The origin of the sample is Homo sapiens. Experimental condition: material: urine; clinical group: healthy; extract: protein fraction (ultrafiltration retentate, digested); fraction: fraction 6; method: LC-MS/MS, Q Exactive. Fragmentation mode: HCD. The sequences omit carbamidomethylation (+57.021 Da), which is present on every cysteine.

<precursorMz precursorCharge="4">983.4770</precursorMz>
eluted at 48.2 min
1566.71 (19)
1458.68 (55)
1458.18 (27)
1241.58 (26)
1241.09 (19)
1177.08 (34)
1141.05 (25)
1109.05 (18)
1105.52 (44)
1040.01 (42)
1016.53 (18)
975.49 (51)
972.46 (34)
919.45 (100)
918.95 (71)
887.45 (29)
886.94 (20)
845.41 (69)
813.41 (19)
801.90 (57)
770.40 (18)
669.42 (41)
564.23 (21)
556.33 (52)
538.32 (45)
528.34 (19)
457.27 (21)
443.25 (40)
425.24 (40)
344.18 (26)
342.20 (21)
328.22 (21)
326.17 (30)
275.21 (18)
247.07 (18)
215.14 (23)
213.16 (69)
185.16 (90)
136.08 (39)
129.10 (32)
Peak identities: y(2) 275.21 | y(14)(2+) 801.90 | y(15)(2+) 845.41 | y(16)(2+) 918.95 | y(17)(2+) 975.49 | y(18)(2+) 1040.01 | y(19)(2+) 1105.52 | y(20)(2+) 1141.05 | y(22)(2+) 1241.09 | y(26)(2+) 1458.18 | y(26)(3+) 972.46 | b(2) 213.16 | b(3) 342.20 | b(4) 443.25 | b(5) 556.33 | b(6) 669.42 | b(9) 1016.53 | y(1)-H2O 129.10 | y(15)-CH4SO(2+) 813.41 | y(16)-CH4SO(2+) 886.94 | y(20)-CH4SO(2+) 1109.05 | b(4)-H2O 425.24 | b(5)-H2O 538.32 | a(2) 185.16 | a(5) 528.34 | internal TL 215.14 | internal MD 247.07 | internal IET-H2O 326.17 | internal TLL 328.22 | internal IET 344.18 | internal IETL 457.27 | internal PSSYE 564.23 | imm. Y 136.08 | y(16)-CH4SO(2+) 13C 887.45 | y(16)(2+) 13C 919.45 | y(26)(2+) 13C 1458.68
Peptide: VIETLLMDTPSSYEAAMELFSPDQDM(+15.99)REAGAQLKK, very likely
Modified residues: oxidation on M26 | Cleavages seen: 15 of 34 | From protein: Uteroglobin (SCGB1A1, P11684) | Location: 30-64